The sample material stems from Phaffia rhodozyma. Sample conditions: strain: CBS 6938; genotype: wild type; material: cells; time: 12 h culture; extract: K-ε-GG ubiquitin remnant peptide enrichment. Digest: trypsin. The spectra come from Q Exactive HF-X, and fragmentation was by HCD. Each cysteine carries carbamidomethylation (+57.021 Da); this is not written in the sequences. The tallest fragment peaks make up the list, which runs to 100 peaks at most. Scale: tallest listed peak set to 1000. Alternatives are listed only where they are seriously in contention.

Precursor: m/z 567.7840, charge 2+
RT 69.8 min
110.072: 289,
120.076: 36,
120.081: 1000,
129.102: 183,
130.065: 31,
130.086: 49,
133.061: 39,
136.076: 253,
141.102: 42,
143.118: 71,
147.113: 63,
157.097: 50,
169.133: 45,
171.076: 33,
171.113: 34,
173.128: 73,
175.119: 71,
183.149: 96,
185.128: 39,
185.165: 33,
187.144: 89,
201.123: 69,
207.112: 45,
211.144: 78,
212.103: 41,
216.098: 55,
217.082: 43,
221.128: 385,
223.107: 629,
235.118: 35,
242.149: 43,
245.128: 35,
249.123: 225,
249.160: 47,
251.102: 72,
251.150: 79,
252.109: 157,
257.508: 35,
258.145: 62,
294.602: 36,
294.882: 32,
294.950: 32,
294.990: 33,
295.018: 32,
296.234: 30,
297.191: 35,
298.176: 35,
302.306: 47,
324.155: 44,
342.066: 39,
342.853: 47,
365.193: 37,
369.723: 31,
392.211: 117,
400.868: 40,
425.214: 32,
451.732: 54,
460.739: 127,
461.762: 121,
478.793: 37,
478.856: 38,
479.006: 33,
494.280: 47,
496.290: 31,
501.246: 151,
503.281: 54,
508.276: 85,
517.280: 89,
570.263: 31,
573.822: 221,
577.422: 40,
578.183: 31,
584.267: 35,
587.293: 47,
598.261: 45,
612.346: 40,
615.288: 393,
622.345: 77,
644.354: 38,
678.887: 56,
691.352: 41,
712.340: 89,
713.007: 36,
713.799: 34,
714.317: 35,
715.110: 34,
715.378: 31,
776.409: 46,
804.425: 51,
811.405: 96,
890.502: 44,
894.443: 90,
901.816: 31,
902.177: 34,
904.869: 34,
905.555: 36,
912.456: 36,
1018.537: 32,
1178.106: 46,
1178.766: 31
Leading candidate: SYLHNPVTFG - confident, 99%
Chemical formula: C53H75N13O15; Calculated mass: 1133.5506 Da; Share of listed intensity explained: 40%; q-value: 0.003; Organism: Phaffia rhodozyma; Specificity: one end was not made by the enzyme; Residues the ladder does not order: S1-Y2, L3-H4, F9-G10
Fragment matches: Imm-H at 110.072, Imm-F at 120.081, Imm-Y at 136.076, y2 at 223.107, b2 at 251.102, int(PVT) at 298.176, y3 at 324.155, int(LHN) at 365.193, b4 at 501.246, a5 at 587.293, b5-NH3 at 598.261, b5 at 615.288, b6 at 712.340, b7 at 811.405, b8-H2O at 894.443, b8 at 912.456